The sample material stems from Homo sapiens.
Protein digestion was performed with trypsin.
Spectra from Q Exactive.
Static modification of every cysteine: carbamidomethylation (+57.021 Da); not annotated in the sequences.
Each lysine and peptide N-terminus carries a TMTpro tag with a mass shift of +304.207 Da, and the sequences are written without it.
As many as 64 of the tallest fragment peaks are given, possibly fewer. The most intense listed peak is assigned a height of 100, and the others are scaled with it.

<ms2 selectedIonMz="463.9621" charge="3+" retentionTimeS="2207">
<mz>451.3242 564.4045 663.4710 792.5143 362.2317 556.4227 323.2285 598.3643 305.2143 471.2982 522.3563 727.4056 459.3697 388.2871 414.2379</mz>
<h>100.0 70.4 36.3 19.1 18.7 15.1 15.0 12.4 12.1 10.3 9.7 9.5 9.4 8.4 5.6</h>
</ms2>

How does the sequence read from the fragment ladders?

Since the precursor at m/z 463.9621 has charge 3+, its neutral mass is 1388.864 Da.

Start at 19.018 (water plus a proton) and follow the y series from the C-terminus:
y1 451.3242: +432.3064 = K(+304.21)
y2 564.4045: +113.0803 = L/I
y3 663.4710: +99.0665 = V
y4 792.5143: +129.0433 = E
Spacing between the final y ion and MH+: 597.36 = a gap that fits H + R, after taking off the terminal +304.21 (order open)

Beginning at a proton (1.007), read the b ions from the N-terminus:
b1 362.2317: +361.2244 = G with the terminal +304.21
b3 598.3643: +236.1326 = a gap that fits H + V (order open)
b4 727.4056: +129.0413 = E
Step from the last b ion to MH+ less water: 644.46 = a stretch that the mass alone does not identify

Reading, N- to C-terminus: G<236.1326>EVLK (unresolved stretches are given as masses). Leu and Ile weigh the same, so both are written L.

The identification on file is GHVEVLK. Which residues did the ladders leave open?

HV weighs 236.127, for the gap of 236.1326.
Calculated mass 1388.864 Da; observed 1388.864 Da.

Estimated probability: 99%
Ion assignments: 305.2143 [whole tag]; 362.2317 [b1]; 451.3242 [y1]; 471.2982 [a2]; 564.4045 [y2]; 598.3643 [b3]; 663.4710 [y3]; 727.4056 [b4]; 792.5143 [y4]